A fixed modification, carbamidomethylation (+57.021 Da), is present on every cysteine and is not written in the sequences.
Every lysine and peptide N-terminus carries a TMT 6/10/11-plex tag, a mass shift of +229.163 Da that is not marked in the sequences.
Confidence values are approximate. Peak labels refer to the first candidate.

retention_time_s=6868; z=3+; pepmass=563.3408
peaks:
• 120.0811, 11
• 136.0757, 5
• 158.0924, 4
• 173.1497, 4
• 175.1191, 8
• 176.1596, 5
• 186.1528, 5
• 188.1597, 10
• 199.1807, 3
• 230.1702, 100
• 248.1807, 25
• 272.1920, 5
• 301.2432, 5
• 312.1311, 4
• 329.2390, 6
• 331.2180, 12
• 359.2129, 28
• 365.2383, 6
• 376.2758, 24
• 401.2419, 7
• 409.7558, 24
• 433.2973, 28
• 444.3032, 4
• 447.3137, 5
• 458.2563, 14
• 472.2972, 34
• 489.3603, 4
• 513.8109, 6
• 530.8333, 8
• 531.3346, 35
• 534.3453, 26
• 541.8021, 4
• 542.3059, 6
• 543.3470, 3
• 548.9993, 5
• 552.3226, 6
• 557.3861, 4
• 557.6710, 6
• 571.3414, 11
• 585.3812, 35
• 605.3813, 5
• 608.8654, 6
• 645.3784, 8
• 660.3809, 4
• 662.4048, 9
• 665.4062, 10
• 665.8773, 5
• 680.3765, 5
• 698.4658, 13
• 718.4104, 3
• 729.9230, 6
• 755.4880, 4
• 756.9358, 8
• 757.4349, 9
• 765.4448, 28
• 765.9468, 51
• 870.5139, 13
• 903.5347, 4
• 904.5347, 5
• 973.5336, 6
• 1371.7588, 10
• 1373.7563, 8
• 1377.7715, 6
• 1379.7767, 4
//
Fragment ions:
intact tag	230.1702
a1	331.2180
b1	359.2129
y1	376.2758
y5-NH3 2+	401.2419
y5 2+	409.7558
y2	433.2973
a2	444.3032
b2	472.2972
b7 2+	513.8109
y3	534.3453
y8 2+	552.3226
a3	557.3861
prec-NH3 3+	557.6710
b3	585.3812
y9 2+	608.8654
y4-NH3	645.3784
y4	662.4048
y10 2+	665.4062
b4	698.4658
b5	755.4880
b6	870.5139
y7-NH3	973.5336
Call: ELIIGDRQTGK
P(correct): 0.99
Monoisotopic mass: 1687.0034 Da
Precursor error: -1.7 ppm
Backbone bonds with an ion: 10 of 10
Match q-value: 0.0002
Species: Homo sapiens
Order not fixed by the main ion series: none

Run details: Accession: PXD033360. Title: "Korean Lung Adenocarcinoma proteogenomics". Organism(s): Homo sapiens. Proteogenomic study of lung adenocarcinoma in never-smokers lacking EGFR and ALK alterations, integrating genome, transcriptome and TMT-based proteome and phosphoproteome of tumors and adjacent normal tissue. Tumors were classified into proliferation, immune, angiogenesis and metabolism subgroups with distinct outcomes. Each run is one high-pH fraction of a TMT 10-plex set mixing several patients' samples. Sample conditions: material: lung tissue; clinical group: never-smoker lung adenocarcinoma without EGFR or ALK alteration; extract: tryptic peptides, high-pH reversed-phase fraction, global proteome; fraction: 1. Enzyme: trypsin. Fragment spectra were generated by HCD and measured on Q Exactive.